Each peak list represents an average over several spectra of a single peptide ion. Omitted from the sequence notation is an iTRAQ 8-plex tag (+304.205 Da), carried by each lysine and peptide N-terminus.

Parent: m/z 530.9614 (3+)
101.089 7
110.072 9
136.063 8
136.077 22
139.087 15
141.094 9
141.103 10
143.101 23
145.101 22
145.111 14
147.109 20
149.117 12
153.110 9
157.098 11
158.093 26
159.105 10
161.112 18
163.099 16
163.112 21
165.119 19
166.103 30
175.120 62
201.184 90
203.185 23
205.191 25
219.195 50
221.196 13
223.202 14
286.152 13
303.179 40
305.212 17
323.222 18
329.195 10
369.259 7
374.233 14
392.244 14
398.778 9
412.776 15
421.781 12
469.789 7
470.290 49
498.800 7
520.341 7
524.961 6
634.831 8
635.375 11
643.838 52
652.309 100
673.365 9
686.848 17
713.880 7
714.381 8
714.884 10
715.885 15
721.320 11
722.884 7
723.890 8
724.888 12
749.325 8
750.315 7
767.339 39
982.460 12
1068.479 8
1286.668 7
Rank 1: SKN[Deamidated]GYEGAR (prob. 99%)
Explained intensity: 36%
Bond coverage: 7 of 8
Protein's organism: Escherichia coli
Identified fragments:
175.120  y1
303.179  y3
652.309  y6
767.339  y7
392.244  b1
412.776  b2^2+
470.290  b3^2+
498.800  b4^2+
673.365  b7^2+
158.093  y1-NH3
286.152  y3-NH3
749.325  y7-H2O
750.315  y7-NH3
524.961  parent-H2O^3+
136.077  Imm-Y
305.212  intact tag

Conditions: The sample analysed here came from Escherichia coli. Fragmentation: HCD.